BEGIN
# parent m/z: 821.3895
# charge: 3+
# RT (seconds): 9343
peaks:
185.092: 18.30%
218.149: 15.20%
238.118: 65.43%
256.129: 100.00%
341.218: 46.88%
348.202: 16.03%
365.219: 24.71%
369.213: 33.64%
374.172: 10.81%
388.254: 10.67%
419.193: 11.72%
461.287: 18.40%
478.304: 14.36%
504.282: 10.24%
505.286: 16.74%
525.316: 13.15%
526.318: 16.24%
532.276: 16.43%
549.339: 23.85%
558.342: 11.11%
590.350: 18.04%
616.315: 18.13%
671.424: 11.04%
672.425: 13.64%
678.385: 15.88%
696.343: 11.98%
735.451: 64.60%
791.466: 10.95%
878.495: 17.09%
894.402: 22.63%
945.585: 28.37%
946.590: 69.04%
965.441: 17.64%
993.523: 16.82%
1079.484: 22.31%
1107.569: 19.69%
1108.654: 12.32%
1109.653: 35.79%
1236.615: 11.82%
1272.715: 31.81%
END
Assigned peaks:
218.15 y2 +AK
365.22 y3 +F
478.30 y4 +L
549.34 y5 +A
678.39 y6 +E
791.47 y7 +L
878.50 y8 +S
993.52 y9 +D
1107.57 y10 +N
1236.62 y11 +E
616.32 b5
894.40 b7 +YD
965.44 b8 +A
1079.48 b9 +N
Plausible peptides:
* KMQEVYDANFENDSLEALFAK	firm, 99%
Modified residues: none; Calculated monoisotopic mass: 2461.1471 Da; Precursor mass error: -0.2 ppm; Matched intensity: 26%; Protein match: Methylthioribose-1-phosphate isomerase (mtnA, Q8KBH1); Residues: 99-119; Organism: Chlorobaculum tepidum; Measured neutral mass: 2461.147 Da; Stretches of unproven order: K1-V5, Y6-D7, A20-K21

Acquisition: Organism(s): Chlorobaculum tepidum TLS. The digestion used trypsin. Peptide fragmentation: HCD.